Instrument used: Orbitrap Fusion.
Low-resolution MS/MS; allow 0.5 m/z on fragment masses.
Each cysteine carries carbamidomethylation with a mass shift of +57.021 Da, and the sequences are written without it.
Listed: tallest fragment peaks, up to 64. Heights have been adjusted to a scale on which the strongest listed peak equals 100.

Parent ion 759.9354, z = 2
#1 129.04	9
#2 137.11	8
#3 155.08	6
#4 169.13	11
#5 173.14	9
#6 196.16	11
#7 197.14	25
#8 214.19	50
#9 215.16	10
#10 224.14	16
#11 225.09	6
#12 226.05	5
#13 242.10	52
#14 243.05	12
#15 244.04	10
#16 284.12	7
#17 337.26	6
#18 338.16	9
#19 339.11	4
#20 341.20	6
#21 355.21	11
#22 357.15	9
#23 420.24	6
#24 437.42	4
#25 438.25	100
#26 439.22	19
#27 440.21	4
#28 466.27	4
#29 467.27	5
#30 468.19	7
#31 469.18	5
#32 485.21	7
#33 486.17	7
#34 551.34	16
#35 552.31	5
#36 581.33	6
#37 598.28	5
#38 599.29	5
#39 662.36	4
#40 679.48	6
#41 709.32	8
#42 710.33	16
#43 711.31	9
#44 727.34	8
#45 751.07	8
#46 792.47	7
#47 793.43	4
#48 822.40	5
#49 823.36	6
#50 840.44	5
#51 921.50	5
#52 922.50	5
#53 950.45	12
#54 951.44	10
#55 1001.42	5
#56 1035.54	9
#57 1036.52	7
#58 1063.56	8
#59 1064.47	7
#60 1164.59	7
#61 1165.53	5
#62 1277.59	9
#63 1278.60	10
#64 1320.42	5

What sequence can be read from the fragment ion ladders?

Precursor: m/z 759.9354; charge: 2+; neutral mass: 1517.856 Da.

y fragments, read from the C-terminus, starting with one water and one proton (19.018):
y? 155.08: +136.06 = a stretch that the mass alone does not identify
y? 341.20: +186.12 = possibly W, or A + D, or E + G, or S + V (order not shown)
y? 438.25: +97.05 = P
y? 551.34: +113.09 = L/I
y? 679.48: +128.14 = K/Q
y? 792.47: +112.99 = L/I
y? 921.50: +129.03 = E
y? 1035.54: +114.04 = N
y? 1164.59: +129.05 = E
End of the y ladder to MH+: 354.27 = a stretch that the mass alone does not identify

b ladder, read from the N-terminal end, beginning with a proton (1.007):
b? 355.21: +354.20 = a stretch that the mass alone does not identify
b? 598.28: +243.07 = possibly D + K/Q, or E + N, or G + W, or R + S (order not shown)
b? 727.34: +129.06 = E
b? 840.44: +113.10 = L/I

Reading, N- to C-terminus: <gap 354.20>ENEL(K/Q)LP<gap 186.12><gap 136.06> (unresolved stretches are given as masses). L stands for leucine or isoleucine, which have the same mass.

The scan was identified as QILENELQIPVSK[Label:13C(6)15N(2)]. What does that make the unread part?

- QIL: calculated 354.227, observed 354.20
- VS: calculated 186.100, observed 186.12
- K[Label:13C(6)15N(2)]: calculated 136.109, observed 136.06
Calculated mass 1517.854 Da; observed 1517.856 Da.

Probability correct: 99%
Annotation: 137.11: y1-H2O, 155.08: y1, 214.19: a2, 224.14: y2-H2O or b2-H2O, 242.10: y2 or b2, 337.26: b3-H2O, 338.16: b3-NH3, 341.20: y3, 355.21: b3, 420.24: y4-H2O, 438.25: y4, 439.22: y4+i, 466.27: b4-H2O, 467.27: b4-NH3, 551.34: y5, 552.31: y5+i, 581.33: b5-NH3, 598.28: b5, 662.36: y6-NH3, 679.48: y6, 709.32: b6-H2O, 710.33: b6-NH3, 711.31: b6-NH3+i, 727.34: b6, 751.07: prec-H2O^2, 792.47: y7, 793.43: y7+i, 822.40: b7-H2O, 823.36: b7-NH3, 840.44: b7, 921.50: y8, 950.45: b8-H2O, 1035.54: y9, 1036.52: y9+i, 1063.56: b9-H2O, 1164.59: y10, 1165.53: y10+i, 1277.59: y11 or b11